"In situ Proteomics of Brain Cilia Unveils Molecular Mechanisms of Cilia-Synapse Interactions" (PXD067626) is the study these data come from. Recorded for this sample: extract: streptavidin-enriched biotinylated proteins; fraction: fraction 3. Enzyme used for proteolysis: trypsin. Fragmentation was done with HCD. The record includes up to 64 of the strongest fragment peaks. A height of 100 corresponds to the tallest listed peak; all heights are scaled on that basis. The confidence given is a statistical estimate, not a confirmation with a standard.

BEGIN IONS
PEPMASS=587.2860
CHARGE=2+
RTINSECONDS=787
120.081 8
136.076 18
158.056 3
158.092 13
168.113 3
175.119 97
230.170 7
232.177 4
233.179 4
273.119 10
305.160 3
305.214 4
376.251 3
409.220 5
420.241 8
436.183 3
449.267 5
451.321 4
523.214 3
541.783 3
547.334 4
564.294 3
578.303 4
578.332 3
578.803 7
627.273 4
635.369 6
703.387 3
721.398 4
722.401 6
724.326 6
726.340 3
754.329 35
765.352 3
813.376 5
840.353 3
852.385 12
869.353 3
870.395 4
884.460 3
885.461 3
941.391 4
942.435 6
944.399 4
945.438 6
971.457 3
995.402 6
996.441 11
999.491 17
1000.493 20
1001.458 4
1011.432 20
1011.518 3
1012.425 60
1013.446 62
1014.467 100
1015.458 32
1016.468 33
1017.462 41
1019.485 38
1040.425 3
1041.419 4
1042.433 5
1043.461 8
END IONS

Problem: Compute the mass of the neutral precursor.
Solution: In daltons, 1172.557, from (m/z − 1.00728) × 2.

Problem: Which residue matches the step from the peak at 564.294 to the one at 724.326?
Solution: The gap comes to 160.032. The residue that fits is cysteine (C) with carbamidomethylation, residue mass 160.031.

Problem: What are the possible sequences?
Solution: [TMTpro]-DSGC[Carbamidomethyl]QFR
Match confidence: fairly confident, 90%

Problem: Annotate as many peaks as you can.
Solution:
120.081,imm(F)
158.092,y1-NH3
175.119,y1
305.160,y2-NH3
305.214,whole tag
420.241,b1
564.294,b3
724.326,b4
754.329,y6
852.385,b5

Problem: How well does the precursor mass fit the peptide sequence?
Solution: Taking 587.2857 as the calculated m/z, the error equals +0.5 ppm.

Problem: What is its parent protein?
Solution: Calmodulin-regulated spectrin-associated protein 2 (Camsap2, Q8C1B1), residues 1376 to 1382.

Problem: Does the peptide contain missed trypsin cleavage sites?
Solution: It has none.